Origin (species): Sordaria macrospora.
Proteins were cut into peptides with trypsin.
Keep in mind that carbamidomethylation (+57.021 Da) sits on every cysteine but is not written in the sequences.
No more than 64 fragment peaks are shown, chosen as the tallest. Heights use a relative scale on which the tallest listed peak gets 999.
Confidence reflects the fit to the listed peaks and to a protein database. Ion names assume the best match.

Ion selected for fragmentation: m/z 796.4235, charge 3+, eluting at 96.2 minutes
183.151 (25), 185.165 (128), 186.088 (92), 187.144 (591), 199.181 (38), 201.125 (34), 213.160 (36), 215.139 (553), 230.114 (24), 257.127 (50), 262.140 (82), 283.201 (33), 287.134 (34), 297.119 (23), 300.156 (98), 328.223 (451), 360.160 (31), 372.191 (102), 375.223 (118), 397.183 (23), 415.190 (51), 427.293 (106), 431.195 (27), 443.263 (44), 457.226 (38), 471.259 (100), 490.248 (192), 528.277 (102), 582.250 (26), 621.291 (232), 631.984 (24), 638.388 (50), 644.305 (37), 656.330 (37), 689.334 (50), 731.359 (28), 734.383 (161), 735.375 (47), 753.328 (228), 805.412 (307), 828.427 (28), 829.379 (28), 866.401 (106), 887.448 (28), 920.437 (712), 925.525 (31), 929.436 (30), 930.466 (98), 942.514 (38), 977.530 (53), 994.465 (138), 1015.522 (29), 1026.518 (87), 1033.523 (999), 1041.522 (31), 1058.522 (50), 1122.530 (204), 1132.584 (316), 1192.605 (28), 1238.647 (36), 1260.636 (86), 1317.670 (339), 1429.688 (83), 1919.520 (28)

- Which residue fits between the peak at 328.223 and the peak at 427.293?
  Gap of 99.070 observed, consistent with residue mass 99.068 for valine (V).

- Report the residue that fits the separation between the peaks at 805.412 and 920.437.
  Gap 115.025: aspartate (D), residue mass 115.027.

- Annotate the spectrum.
  185.165 = int. LV-CO, 186.088 = int. GQ, 187.144 = a(2), 201.125 = int. VT, 213.160 = int. LV, 215.139 = b(2), 230.114 = int. TGA, 257.127 = int. QQ, 262.140 = y(2), 287.134 = int. TGQ, 300.156 = int. IDA, 328.223 = b(3), 360.160 = int. LMD, 375.223 = y(3), 415.190 = int. TGQQ, 427.293 = b(4), 431.195 = int. DALM, 490.248 = y(4), 621.291 = y(5), 638.388 = b(7)-H2O, 805.412 = y(7), 920.437 = y(8), 930.466 = y(19)^2, 1033.523 = y(9), 1132.584 = y(10), 1238.647 = b(14)-NH3, 1317.670 = y(13)

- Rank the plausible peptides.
  1. TILVTGATGQQGGAVIDALMDLDK 99%

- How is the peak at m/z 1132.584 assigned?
  m/z 1132.584, ion y(10), the last 10 residues (VIDALMDLDK), charge 1+.

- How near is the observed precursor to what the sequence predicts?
  The calculated m/z equals 796.4211; accordingly, the error equals +3.1 ppm.

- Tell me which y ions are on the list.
  y2, y3, y4, y5, y7, y8, y9, y10, y13 and y19.